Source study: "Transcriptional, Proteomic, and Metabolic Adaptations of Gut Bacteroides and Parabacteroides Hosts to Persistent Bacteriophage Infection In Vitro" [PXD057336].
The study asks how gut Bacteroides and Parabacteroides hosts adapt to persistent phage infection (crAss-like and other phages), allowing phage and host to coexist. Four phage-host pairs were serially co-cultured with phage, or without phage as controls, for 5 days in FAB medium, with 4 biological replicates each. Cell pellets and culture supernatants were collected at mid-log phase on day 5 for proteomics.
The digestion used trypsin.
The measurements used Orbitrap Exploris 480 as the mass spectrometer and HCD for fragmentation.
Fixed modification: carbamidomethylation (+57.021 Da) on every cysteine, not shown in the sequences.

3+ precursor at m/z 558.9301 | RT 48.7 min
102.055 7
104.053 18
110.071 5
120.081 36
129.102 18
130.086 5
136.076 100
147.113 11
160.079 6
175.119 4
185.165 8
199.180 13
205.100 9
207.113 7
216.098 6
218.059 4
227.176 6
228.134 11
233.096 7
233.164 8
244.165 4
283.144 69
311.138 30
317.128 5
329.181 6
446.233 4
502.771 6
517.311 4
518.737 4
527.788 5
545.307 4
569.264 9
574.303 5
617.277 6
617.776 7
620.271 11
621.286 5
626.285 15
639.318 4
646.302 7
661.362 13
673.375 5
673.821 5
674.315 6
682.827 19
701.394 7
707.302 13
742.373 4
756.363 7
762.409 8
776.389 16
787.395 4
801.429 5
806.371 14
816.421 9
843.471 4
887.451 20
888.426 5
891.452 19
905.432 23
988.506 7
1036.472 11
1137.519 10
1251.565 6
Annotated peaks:
mz,ion
102.06,E immonium
104.05,M immonium
120.08,F immonium
129.10,y1-H2O
130.09,y1-NH3
136.08,Y immonium
147.11,y1
205.10,internal TM-CO
216.10,internal NT
228.13,internal IN
233.10,internal TM
283.14,a2
311.14,b2
329.18,internal INT
517.31,y5
518.74,y10^2
569.26,y11^2
617.28,y12-H2O^2
617.78,y12-NH3^2
626.29,y12^2
639.32,b5
661.36,y7
673.82,y13-H2O^2
674.32,y13-NH3^2
682.83,y13^2
756.36,y14^2
776.39,y8
905.43,y9
1036.47,y10
1137.52,y11
1251.57,y12
Possible sequences: {"YFINTMEDGSGQGKK": "secure, 99%"}
Mods: none; Monoisotopic mass: 1673.7719 Da; Cleavages seen: 10 of 14; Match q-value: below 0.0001